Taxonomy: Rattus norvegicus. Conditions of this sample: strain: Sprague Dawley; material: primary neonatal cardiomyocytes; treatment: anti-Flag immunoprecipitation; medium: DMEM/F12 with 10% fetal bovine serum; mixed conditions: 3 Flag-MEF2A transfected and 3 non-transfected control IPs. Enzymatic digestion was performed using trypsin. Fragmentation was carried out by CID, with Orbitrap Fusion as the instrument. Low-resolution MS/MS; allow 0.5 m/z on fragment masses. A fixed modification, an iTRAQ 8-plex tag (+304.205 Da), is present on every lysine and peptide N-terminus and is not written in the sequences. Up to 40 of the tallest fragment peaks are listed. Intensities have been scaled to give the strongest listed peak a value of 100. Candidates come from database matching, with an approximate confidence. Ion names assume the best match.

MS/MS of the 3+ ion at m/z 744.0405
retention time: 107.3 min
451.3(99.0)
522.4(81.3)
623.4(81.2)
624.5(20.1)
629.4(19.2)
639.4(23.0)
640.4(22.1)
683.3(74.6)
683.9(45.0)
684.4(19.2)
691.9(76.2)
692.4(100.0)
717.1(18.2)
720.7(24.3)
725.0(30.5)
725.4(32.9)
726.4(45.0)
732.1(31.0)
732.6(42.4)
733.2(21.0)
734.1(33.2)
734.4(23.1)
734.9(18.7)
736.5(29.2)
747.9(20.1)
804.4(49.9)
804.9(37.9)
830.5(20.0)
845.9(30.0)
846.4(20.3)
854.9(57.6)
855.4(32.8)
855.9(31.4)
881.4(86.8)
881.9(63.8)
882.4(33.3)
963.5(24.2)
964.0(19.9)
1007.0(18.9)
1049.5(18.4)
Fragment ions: 451.3 [y1+ +K], 522.4 [y2+ +A], 623.4 [y3+ +T], 736.5 [y4+ +L], 720.7 [y10++], 1049.5 [b6+], 683.3 [b9++ +MNA], 747.9 [b10++ +E], 804.4 [b11++ +L], 854.9 [b12++ +T], 845.9 [b12-H2O++], 624.5 [y3+ M+1]
Rank 1: LEDEEEMNAELTAK - highly likely
Matched intensity: 37%; Bonds covered: 7 of 13; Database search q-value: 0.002; Neutral mass: 2229.100 Da; Residues whose order the peaks leave open: L1-E4, M7-A9